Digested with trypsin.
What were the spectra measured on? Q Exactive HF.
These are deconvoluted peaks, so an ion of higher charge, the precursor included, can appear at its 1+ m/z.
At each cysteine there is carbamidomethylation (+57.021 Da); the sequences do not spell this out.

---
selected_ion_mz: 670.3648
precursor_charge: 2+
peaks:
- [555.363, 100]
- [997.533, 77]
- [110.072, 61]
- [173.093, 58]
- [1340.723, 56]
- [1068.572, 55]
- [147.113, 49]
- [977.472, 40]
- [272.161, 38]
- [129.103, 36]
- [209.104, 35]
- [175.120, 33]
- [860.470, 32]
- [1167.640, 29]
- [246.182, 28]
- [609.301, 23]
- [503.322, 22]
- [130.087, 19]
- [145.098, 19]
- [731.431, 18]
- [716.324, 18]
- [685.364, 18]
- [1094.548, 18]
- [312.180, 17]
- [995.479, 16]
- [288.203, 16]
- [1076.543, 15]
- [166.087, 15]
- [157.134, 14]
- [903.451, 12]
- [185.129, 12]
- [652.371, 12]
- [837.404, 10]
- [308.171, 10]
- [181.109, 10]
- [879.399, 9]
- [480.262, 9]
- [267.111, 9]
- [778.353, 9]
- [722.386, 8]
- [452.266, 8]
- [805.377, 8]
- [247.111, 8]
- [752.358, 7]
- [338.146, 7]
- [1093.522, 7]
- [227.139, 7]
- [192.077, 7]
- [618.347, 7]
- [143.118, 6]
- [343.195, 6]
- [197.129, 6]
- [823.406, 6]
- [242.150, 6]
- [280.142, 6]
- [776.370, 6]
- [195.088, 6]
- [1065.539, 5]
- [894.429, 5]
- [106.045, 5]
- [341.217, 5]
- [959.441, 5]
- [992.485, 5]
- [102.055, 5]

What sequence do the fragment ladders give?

The precursor ion (m/z 670.3648, charge 2+) has a neutral mass of 1338.715 Da.

From a start of water plus a proton (19.018), the y ions read from the C-terminal end:
y1 147.113: +128.095 = K
y2 246.182: +99.069 = V
y ion 503.322: +257.140 = a gap consistent with E + K, or R + T
y ion 618.347: +115.025 = D
y ion 731.431: +113.084 = L/I
y ion 860.470: +129.039 = E
y ion 997.533: +137.063 = H
y ion 1068.572: +71.039 = A
y ion 1167.640: +99.068 = V
Delta (MH+ - last y): 172.08 = a gap consistent with A + T

Here is the b series, read from the N-terminus and starting from a proton (1.007):
b2 173.093: +172.086 = a gap consistent with A + T
b3 272.161: +99.068 = V
b4 343.195: +71.034 = A
b5 480.262: +137.067 = H
b6 609.301: +129.039 = E
b7 722.386: +113.085 = L/I
b8 837.404: +115.018 = D
b9 894.429: +57.025 = G
b10 995.479: +101.050 = T
b11 1094.548: +99.069 = V
Whole peptide (MH+, less water) minus the last b ion: 227.16 = a gap consistent with K + V

Result: [172.086]VAHELDGTVVK, incomplete where a mass is shown. Read L as L or I.

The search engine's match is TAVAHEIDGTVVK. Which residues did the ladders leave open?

TA accounts for the 172.086 gap (calc. 172.085).
Total: 1338.714 Da calculated, 1338.715 Da from the precursor.

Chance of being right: 99%
Labelled peaks: 102.055 [imm E], 110.072 [imm H], 129.103 [y1-H2O], 130.087 [y1-NH3], 145.098 [a2], 147.113 [y1], 173.093 [b2], 181.109 [internal AH-CO], 209.104 [internal AH], 242.150 [internal AVA], 246.182 [y2], 267.111 [internal HE], 272.161 [b3], 308.171 [internal VAH], 338.146 [internal AHE], 343.195 [b4], 452.266 [a5], 480.262 [b5], 503.322 [y5], 609.301 [b6], 618.347 [y6], 722.386 [b7], 731.431 [y7], 837.404 [b8], 860.470 [y8], 894.429 [b9], 977.472 [b10-H2O], 995.479 [b10], 997.533 [y9], 1068.572 [y10], 1076.543 [b11-H2O], 1094.548 [b11], 1167.640 [y11]